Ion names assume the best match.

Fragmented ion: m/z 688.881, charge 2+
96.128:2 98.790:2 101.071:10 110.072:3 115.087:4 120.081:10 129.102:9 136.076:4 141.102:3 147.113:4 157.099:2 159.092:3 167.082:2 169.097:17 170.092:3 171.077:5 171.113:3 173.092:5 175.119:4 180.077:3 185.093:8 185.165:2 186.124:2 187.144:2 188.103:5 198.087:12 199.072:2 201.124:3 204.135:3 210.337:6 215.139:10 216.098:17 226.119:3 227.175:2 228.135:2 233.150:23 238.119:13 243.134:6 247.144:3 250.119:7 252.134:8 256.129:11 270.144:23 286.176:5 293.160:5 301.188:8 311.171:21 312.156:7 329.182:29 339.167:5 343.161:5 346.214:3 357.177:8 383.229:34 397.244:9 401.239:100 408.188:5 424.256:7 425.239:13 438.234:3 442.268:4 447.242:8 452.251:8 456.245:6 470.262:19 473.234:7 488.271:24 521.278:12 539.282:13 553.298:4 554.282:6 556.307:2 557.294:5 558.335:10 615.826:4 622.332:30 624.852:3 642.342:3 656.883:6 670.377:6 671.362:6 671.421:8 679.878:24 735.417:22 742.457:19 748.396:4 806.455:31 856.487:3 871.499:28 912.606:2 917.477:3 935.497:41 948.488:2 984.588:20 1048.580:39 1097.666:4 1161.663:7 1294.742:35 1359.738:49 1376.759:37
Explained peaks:
| m/z | ion |
|---|---|
| 101.071 | a(1) |
| 129.102 | y(1)-H2O |
| 147.113 | y(1) |
| 188.103 | a(2) |
| 198.087 | b(2)-H2O |
| 199.072 | b(2)-NH3 |
| 216.098 | b(2) |
| 286.176 | int AIT |
| 301.188 | a(3) |
| 311.171 | b(3)-H2O |
| 312.156 | b(3)-NH3 |
| 329.182 | b(3) |
| 424.256 | b(4)-H2O |
| 425.239 | b(4)-NH3 |
| 442.268 | b(4) |
| 553.298 | b(5)-H2O |
| 554.282 | b(5)-NH3 |
| 558.335 | y(5)-CH4SO |
| 615.826 | b(11)++ |
| 622.332 | y(5) |
| 624.852 | y(11)++ |
| 642.342 | b(6) |
| 656.883 | precursor-CH4SO++ |
| 671.421 | y(6)-CH4SO |
| 679.878 | precursor-H2O++ |
| 735.417 | y(6) |
| 742.457 | y(7)-CH4SO |
| 806.455 | y(7) |
| 871.499 | y(8)-CH4SO |
| 917.477 | y(8)-H2O |
| 935.497 | y(8) |
| 984.588 | y(9)-CH4SO |
| 1048.580 | y(9) |
| 1097.666 | y(10)-CH4SO |
| 1161.663 | y(10) |
| 1376.759 | precursor |
Peptide: QSIIEAITAM[+15.9949]RK, 99%
Chemical formula: C58H105N17O19S
Share of listed intensity explained: 45%
Bond coverage: 8 of 11
Source protein: DUF1512 domain-containing protein (NCAV_1076, A0A2K5ARH6)
Observed mass: 1375.747 Da
Order taken from the database: T8-R11

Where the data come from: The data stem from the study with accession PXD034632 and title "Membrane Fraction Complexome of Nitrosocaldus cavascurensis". Sample from Candidatus Nitrosocaldus cavascurensis. Experimental condition: material: cell membrane fraction; medium: freshwater medium with 1 mM ammonium chloride and 1 mM pyruvate; setting: bioreactor batch culture at 68 °C, pH 7.0; extract: n-dodecyl-beta-D-maltoside solubilized membrane proteins, blue-native PAGE gel bands. Enzyme: trypsin. Data acquired on Q Exactive HF. Peaks come from MaxQuant's processed lists, in which most multiply charged fragments are given as 1+.